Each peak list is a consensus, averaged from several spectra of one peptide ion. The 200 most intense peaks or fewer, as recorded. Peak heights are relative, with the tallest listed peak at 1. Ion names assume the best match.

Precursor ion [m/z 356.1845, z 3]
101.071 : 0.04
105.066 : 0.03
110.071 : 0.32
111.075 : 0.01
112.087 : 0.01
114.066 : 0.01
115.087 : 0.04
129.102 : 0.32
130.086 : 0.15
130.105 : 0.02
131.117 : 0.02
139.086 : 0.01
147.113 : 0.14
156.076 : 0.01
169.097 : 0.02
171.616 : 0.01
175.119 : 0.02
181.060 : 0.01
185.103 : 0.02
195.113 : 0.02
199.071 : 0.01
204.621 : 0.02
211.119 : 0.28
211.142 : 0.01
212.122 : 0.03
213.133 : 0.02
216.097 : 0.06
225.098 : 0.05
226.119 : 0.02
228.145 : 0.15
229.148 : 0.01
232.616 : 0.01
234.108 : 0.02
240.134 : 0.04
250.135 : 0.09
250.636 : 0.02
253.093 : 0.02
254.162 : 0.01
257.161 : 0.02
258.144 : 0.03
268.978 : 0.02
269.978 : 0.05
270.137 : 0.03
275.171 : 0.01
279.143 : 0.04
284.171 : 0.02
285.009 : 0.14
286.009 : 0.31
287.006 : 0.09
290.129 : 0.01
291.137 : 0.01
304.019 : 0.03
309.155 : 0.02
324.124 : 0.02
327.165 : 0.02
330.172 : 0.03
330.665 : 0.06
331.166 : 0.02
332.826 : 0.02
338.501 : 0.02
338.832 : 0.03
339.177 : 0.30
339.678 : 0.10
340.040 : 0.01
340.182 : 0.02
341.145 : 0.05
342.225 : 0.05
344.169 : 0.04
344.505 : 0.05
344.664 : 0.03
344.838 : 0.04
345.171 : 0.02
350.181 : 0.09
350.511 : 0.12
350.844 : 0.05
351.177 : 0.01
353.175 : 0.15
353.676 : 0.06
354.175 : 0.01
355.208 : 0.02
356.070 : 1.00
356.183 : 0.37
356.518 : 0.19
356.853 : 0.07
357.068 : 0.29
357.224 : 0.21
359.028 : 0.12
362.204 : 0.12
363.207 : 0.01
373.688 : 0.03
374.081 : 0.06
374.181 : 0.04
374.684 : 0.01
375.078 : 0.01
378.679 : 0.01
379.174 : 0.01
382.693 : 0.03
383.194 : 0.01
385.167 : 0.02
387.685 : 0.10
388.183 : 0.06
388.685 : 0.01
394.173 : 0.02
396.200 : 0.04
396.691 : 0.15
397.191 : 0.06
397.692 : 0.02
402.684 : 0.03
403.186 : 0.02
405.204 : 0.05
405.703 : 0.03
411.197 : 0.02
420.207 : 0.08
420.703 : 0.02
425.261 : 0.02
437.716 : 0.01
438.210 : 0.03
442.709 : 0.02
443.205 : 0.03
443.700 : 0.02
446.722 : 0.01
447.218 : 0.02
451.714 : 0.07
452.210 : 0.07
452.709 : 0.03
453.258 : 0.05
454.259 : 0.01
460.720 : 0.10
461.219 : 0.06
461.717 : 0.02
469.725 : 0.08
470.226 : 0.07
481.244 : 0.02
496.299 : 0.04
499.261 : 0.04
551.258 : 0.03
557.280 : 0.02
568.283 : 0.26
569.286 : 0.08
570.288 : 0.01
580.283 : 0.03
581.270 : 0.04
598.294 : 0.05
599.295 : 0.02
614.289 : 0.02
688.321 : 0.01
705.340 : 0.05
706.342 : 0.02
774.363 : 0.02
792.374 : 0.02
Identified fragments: precursor+++ at 356.183, imm(H) at 110.071, y1-H2O at 129.102, b2-NH3 at 211.119, b5 at 568.283, precursor+++ 13C at 356.518, b7++ at 396.691, b2 at 228.145, y1-NH3 at 130.086, b6++ at 353.175, y1 at 147.113, precursor-NH3+++ at 350.511, y3 at 362.204, b7-H2O++ at 387.685, b8++ at 460.720, precursor-H2O+++ at 350.181, y4++ at 250.135, b5 13C at 569.286, y7++ at 420.207, b8-NH3++ at 452.210, b8-H2O++ at 451.714, precursor+++ 13C2 at 356.853, b8++ 13C at 461.219, int. SQ at 216.097, b6++ 13C at 353.676, b7++ 13C at 397.191, b7-H2O++ 13C at 388.183, precursor-NH3+++ 13C at 350.844, b4 at 453.258, b6 at 705.340, int. HS at 225.098, int. PQD at 341.145, imm(Q) at 101.071, y4 at 499.261, b6-H2O++ at 344.169, y2-NH3 at 258.144, b5-NH3 at 551.258, b2-NH3 13C at 212.122, b8-NH3++ 13C at 452.709, b6-NH3++ at 344.664, int. PQ at 226.119, y5 at 614.289, b8++ 13C2 at 461.717, b7 at 792.374, y7++ 13C at 420.703, y4-H2O at 481.244, int. DH at 253.093, b7-H2O at 774.363, b6 13C at 706.342, y1-H2O 13C at 130.105, y7-H2O++ at 411.197, y4++ 13C at 250.636, y2-H2O at 257.161, a4 at 425.261, b7++ 13C2 at 397.692, y3 13C at 363.207, imm(R-NH3) at 112.087, y2 at 275.171, imm(H) 13C at 111.075, b4 13C at 454.259, precursor-NH3+++ 13C2 at 351.177, b2 13C at 229.148, b5 13C2 at 570.288, b7-H2O++ 13C2 at 388.685, b6-NH3 at 688.321, b6++ 13C2 at 354.175, int. RP at 254.162
Candidate: ARPQDHSQK [99%]
Modifications: none
Elemental formula: C43H71N17O15
Theoretical neutral mass: 1065.5316 Da
Share of listed intensity explained: 51%
Bond coverage: 6 of 8
Species: Escherichia coli
Residues the ladder does not order: A1-R2, P3-Q4

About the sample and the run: The analysed material came from Escherichia coli. Fragmented by HCD.